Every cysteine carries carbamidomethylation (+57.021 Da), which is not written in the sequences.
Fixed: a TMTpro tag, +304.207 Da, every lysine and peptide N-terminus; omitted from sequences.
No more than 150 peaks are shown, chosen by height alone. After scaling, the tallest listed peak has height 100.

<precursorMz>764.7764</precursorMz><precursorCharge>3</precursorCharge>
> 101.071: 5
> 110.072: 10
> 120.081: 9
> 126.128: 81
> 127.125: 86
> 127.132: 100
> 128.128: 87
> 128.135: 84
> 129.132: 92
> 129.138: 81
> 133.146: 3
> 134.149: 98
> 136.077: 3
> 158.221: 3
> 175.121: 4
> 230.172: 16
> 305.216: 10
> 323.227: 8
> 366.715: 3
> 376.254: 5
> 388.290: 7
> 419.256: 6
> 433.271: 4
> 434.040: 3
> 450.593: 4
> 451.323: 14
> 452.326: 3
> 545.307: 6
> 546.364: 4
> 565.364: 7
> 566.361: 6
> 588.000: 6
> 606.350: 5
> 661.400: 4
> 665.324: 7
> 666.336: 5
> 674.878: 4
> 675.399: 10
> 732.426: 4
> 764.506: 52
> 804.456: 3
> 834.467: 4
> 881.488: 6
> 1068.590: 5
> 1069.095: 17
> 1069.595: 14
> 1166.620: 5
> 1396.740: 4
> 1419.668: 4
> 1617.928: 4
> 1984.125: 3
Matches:
- AGIEGPLLASEVERDK 90%
Monoisotopic mass: 2291.2982 Da | Mass error: +4.0 ppm | Cleavages seen: 7 of 15 | Protein: Protein SON (Son, Q9QX47) | Protein positions: 1775-1790 | Protein's organism: Mus musculus
Fragment ions: 126.13 [reporter ion], 127.13 [reporter ion], 127.13 [reporter ion], 128.13 [reporter ion], 128.14 [reporter ion], 129.13 [reporter ion], 129.14 [reporter ion], 133.15 [reporter ion], 134.15 [reporter ion], 305.22 [cleaved tag], 376.25 [b1], 433.27 [b2], 451.32 [y1], 452.33 [y1 M+1], 546.36 [b3], 675.40 [b4], 732.43 [b5], 834.47 [y4-NH3], 1166.62 [y7], 1617.93 [y12]

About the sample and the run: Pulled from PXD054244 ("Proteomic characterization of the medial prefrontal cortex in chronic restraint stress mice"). organism=Mus musculus. Sample conditions: material: medial prefrontal cortex. The peptides result from digestion with trypsin. Run on Orbitrap Fusion Lumos.